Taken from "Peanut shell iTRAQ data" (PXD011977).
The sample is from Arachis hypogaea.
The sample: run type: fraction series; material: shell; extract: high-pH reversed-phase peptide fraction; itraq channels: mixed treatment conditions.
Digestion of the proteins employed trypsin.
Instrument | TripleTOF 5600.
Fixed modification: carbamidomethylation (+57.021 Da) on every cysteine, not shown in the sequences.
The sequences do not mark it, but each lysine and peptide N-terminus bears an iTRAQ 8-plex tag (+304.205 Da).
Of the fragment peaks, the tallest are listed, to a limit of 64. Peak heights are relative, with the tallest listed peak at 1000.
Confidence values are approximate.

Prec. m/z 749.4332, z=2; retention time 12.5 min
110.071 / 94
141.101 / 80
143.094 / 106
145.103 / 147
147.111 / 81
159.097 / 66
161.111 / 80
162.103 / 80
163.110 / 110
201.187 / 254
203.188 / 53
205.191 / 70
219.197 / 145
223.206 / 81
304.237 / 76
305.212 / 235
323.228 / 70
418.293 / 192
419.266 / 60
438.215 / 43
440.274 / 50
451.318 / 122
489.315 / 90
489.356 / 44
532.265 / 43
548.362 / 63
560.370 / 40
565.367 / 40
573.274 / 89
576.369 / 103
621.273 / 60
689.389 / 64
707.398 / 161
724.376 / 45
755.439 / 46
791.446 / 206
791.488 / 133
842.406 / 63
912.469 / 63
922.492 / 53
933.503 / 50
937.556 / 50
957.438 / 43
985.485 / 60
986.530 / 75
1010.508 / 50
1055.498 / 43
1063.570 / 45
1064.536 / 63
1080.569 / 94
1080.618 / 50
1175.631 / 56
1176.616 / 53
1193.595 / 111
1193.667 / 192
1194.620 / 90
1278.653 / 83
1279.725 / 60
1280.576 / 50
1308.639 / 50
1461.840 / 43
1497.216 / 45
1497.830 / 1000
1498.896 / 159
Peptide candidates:
* LASMPENK (prob. 0.95)
Modifications: only the fixed ones
Formula: C51[13C]14H112N16[15N]2O19S
Mass error: +2.4 ppm
Order taken from the database: A2-S3, P5-E6
Explained peaks:
110.071 / 94 none
141.101 / 80 none
143.094 / 106 none
145.103 / 147 none
147.111 / 81 none
159.097 / 66 none
161.111 / 80 none
162.103 / 80 none
163.110 / 110 none
201.187 / 254 none
203.188 / 53 none
205.191 / 70 none
219.197 / 145 none
223.206 / 81 none
304.237 / 76 none
305.212 / 235 whole tag
323.228 / 70 none
418.293 / 192 b1
419.266 / 60 none
438.215 / 43 none
440.274 / 50 none
451.318 / 122 y1
489.315 / 90 none
489.356 / 44 none
532.265 / 43 y7-NH3(2+)
548.362 / 63 a3
560.370 / 40 none
565.367 / 40 y2
573.274 / 89 none
576.369 / 103 b3
621.273 / 60 none
689.389 / 64 b4-H2O
707.398 / 161 b4
724.376 / 45 none
755.439 / 46 none
791.446 / 206 y4
791.488 / 133 none
842.406 / 63 none
912.469 / 63 none
922.492 / 53 y5
933.503 / 50 b6
937.556 / 50 none
957.438 / 43 none
985.485 / 60 none
986.530 / 75 none
1010.508 / 50 none
1055.498 / 43 none
1063.570 / 45 none
1064.536 / 63 none
1080.569 / 94 y7
1080.618 / 50 none
1175.631 / 56 none
1176.616 / 53 none
1193.595 / 111 none
1193.667 / 192 none
1194.620 / 90 none
1278.653 / 83 none
1279.725 / 60 none
1280.576 / 50 none
1308.639 / 50 none
1461.840 / 43 none
1497.216 / 45 none
1497.830 / 1000 none
1498.896 / 159 none